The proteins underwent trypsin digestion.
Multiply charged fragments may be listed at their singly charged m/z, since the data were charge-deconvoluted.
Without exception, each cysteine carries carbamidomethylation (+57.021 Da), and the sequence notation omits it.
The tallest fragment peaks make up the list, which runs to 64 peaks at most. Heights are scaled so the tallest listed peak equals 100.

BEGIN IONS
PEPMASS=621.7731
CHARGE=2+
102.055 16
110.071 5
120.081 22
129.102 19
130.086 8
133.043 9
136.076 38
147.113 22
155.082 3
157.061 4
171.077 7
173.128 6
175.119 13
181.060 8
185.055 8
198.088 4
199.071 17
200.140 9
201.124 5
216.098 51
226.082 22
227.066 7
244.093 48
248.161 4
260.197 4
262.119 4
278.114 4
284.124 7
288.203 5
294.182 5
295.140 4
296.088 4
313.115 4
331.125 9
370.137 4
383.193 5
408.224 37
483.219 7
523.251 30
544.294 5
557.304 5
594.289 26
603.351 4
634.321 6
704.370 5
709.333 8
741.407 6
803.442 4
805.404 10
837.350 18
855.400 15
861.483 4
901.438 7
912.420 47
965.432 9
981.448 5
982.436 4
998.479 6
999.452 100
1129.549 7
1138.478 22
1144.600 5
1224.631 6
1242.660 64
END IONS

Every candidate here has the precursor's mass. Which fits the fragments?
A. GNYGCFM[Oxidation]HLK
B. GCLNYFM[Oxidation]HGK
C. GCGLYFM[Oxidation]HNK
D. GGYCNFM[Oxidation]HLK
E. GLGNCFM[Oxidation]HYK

Choose D, GGYCNFM[Oxidation]HLK. Series b and y, matched ions: 3 for A, 2 for B, 1 for C, 7 for D and 1 for E.

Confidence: near certain
Annotated peaks: imm(H) 110.071; imm(F) 120.081; y1-H2O 129.102; y1-NH3 130.086; imm(C(cam)) 133.043; imm(Y) 136.076; y1 147.113; y2 260.197; b3 278.114; y7 2+ 483.219; y4 544.294; y6-CH4SO 741.407; y6 805.404; y7-CH4SO 901.438; y7 965.432